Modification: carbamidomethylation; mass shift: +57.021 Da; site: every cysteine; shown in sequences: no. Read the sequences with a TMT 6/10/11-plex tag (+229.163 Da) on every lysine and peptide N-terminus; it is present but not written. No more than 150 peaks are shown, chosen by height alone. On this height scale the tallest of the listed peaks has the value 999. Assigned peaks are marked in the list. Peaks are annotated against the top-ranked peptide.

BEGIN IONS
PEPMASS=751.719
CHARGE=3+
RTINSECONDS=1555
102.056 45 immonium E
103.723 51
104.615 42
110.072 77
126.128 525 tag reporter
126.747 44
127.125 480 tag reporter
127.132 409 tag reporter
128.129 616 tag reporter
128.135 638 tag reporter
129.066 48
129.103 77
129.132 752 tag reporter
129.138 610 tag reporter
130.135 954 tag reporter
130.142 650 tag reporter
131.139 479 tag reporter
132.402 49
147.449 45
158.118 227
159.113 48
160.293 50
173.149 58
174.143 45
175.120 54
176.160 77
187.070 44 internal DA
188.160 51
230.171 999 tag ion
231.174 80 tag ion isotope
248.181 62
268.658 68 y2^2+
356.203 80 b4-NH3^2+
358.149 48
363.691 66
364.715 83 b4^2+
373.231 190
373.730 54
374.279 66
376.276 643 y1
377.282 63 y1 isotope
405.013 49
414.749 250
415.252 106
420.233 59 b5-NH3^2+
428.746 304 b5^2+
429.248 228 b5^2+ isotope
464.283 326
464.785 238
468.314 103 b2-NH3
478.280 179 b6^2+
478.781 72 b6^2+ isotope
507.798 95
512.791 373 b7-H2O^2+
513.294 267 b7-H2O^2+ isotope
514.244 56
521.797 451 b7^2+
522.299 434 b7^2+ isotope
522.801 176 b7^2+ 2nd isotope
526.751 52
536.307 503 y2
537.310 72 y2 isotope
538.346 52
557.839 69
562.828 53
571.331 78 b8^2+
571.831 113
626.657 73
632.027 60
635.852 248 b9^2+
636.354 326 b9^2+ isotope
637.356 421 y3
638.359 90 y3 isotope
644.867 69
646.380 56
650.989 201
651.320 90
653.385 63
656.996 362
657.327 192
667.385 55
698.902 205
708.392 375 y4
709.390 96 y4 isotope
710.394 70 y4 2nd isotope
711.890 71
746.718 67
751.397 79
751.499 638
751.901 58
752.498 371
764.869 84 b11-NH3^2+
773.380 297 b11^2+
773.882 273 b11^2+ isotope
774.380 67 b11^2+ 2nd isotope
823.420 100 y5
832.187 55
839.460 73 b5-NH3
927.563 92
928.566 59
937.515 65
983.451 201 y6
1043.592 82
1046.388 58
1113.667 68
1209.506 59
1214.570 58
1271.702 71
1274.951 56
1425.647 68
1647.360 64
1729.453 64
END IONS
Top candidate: VRENQVSVECDATCK (0.99)
Molecular formula: C86[13C]8H159N25[15N]2O32S2
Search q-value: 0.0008
Protein match: Nuclear transcription factor, X-box binding-like 1 (Nfxl1, E9Q8I7)
Location: 821-835
Protein's organism: Mus musculus
Order taken from the database: V1-N4

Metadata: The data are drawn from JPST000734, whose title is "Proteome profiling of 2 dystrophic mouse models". The sample was taken from Mus musculus. Sample details: strain: C57BL/6 background; material: tibialis anterior muscle; health: mixed: healthy and Duchenne muscular dystrophy models; time: 80 weeks of age; multiplexed genotypes: wild type, mdx, mdx52 (3 mice each); fraction: IEF fraction 61. The sample was digested using trypsin. Mass spectrometer Q Exactive, fragmentation HCD.